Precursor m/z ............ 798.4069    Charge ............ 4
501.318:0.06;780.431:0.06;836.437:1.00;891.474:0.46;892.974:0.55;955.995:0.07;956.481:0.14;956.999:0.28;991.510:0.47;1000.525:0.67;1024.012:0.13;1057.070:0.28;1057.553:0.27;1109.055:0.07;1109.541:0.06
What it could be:
1. SLEQNYTEILSQIGEDVSREGLLDTPKR 30%
2. SLEQNYTEILSQLGEDVSREGLLDTPKR 30%
Leucine and isoleucine cannot be told apart here.
Explained peaks (best match):
501.318:0.06 <y4>;780.431:0.06 <?>;836.437:1.00 <y15^2+>;891.474:0.46 <?>;892.974:0.55 <y16^2+>;955.995:0.07 <?>;956.481:0.14 <?>;956.999:0.28 <y17^2+>;991.510:0.47 <y18-H2O^2+>;1000.525:0.67 <y18^2+>;1024.012:0.13 <?>;1057.070:0.28 <y19^2+>;1057.553:0.27 <?>;1109.055:0.07 <?>;1109.541:0.06 <?>

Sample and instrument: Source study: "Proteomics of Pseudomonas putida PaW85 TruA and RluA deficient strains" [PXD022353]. Material from Pseudomonas putida KT2440 was analysed. Sample details: strain: PaW85 (KT2440 isogenic); material: whole cells; genotype: wild type; medium: M9 glucose + casamino acids; time: mid-log phase. Digested with trypsin. MS/MS acquired on LTQ Orbitrap XL.